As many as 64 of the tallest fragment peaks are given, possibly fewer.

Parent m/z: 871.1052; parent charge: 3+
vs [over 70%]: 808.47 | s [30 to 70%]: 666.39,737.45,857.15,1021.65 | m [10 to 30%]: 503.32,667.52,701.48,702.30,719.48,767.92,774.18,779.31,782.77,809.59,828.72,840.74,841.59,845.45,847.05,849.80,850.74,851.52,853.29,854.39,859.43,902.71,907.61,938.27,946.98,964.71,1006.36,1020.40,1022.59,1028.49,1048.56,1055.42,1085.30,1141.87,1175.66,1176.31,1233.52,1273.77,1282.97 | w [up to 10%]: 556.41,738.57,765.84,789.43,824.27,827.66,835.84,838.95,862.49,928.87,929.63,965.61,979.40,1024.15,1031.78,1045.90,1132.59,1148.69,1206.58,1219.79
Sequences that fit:
1) NNTILYSIEK[+43.0058]ADGQGGVAAYQIDK	fairly confident, 85%
2) other	doubtful, 15%
Mods: carbamylation on K10
Monoisotopic mass: 2610.2926 Da
Mass error: +0.5 ppm
Explained intensity: 53%
Backbone bonds with an ion: 15 of 23
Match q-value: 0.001
From protein: 6-phosphogluconolactonase (pgl, O34499)
Protein positions: 51-74
Neutral mass: 2610.294 Da
Residues whose order the peaks leave open: N1-T3, S7-I8, A11-D12, G13-Q14, Q21-I22, D23-K24
Fragment ions:
  503.32 y4+
  556.41 b5+
  666.39 y5+
  667.52 y5+ isotope
  719.48 b6+
  737.45 y6+
  738.57 y6+ isotope
  808.47 y7+
  809.59 y7+ isotope
  847.05 y16++
  902.71 b17++
  907.61 y8+
  938.27 b18++ or y18-H2O++
  946.98 y18++
  964.71 y9+ or b19-H2O++
  1021.65 y10+
  1022.59 y10+ isotope
  1028.49 y19++
  1048.56 b9+
  1085.30 y20++
  1132.59 y11-NH3+ or y21-H2O++
  1141.87 y21++
  1175.66 b22++
  1206.58 y12+
  1219.79 b10+

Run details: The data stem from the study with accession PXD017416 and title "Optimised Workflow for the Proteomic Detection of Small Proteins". This one is from Bacillus subtilis subsp. subtilis str. 168. Experimental condition: strain: 168 trp+; material: cells; extract: Lys-C digest; method: LTQ Orbitrap Elite, CID. Ion dissociation was performed by CID. Fragment masses are of low resolution, good to about 0.5 m/z.